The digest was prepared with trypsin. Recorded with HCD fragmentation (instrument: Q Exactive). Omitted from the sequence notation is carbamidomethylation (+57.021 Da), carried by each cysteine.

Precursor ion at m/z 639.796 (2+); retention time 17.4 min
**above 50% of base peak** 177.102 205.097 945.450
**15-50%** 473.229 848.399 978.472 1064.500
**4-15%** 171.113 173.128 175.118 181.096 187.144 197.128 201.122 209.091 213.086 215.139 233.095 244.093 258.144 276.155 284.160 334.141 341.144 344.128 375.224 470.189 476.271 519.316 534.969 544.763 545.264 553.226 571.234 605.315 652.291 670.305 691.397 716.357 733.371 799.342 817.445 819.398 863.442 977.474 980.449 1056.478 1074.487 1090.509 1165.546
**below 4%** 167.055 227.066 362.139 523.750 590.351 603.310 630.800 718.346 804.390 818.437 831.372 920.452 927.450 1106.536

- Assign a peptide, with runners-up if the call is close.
  #1 GFEPDQETVEK [99%]

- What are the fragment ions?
  173.128 -> int TV-CO, 177.102 -> a2, 201.122 -> int TV, 205.097 -> b2, 213.086 -> int PD, 244.093 -> int DQ, 258.144 -> y2-H2O, 276.155 -> y2, 334.141 -> b3, 341.144 -> int PDQ, 375.224 -> y3, 470.189 -> int EPDQ, 473.229 -> y8^2+, 476.271 -> y4, 571.234 -> int PDQET, 605.315 -> y5, 670.305 -> int PDQETV, 733.371 -> y6, 831.372 -> y7-NH3, 848.399 -> y7, 945.450 -> y8, 1056.478 -> y9-H2O, 1074.487 -> y9

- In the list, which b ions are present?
  b2 and b3.

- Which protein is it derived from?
  ornithine carbamoyltransferase (LOC104239786, A0A1U7Y202, Nicotiana sylvestris), residues 259 to 269 (not unique: other genes encoding it, 1).

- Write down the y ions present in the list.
  y2, y3, y4, y5, y6, y7, y8 and y9.